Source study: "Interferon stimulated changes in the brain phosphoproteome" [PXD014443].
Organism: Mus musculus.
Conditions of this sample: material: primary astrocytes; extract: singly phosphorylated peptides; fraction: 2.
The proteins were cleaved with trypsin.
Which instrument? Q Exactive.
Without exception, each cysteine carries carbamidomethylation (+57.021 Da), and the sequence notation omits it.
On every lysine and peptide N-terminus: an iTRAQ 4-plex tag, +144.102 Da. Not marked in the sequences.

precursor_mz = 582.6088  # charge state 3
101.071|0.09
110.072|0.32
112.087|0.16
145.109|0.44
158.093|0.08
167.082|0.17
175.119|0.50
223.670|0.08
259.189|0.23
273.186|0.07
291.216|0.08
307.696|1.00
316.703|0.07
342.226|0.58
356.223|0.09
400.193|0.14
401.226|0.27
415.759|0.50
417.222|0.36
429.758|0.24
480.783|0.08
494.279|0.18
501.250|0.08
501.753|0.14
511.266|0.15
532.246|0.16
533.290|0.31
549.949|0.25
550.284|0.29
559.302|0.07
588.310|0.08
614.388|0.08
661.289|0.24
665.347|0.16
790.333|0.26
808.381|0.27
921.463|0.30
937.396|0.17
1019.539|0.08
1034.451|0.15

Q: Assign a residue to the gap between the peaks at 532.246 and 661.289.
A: The interval measures 129.043 and matches glutamate (E), residue mass 129.043.

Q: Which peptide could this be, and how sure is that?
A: GKAS[Phospho]PFEEDQNR
Confidence: almost certain, 99%

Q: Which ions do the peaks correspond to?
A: 101.071 = immonium Q | 112.087 = immonium R-17 | 145.109 = whole tag | 158.093 = y1-17 | 175.119 = y1 | 273.186 = b3^2 | 307.696 = b4-98^2 | 356.223 = b5-98^2 | 400.193 = y3-17 | 417.222 = y3 | 429.758 = b6-98^2 | 494.279 = b7-98^2 | 532.246 = y4 | 549.949 = precursor-98^3 | 550.284 = precursor-98^3+i | 614.388 = b4-98 | 661.289 = y5 | 790.333 = y6 | 937.396 = y7 | 1034.451 = y8

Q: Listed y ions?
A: y1, y3, y4, y5, y6, y7 and y8.

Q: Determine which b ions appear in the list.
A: b3.

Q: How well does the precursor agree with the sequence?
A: That is an error of +1.2 ppm, since the calculated m/z is 582.6081.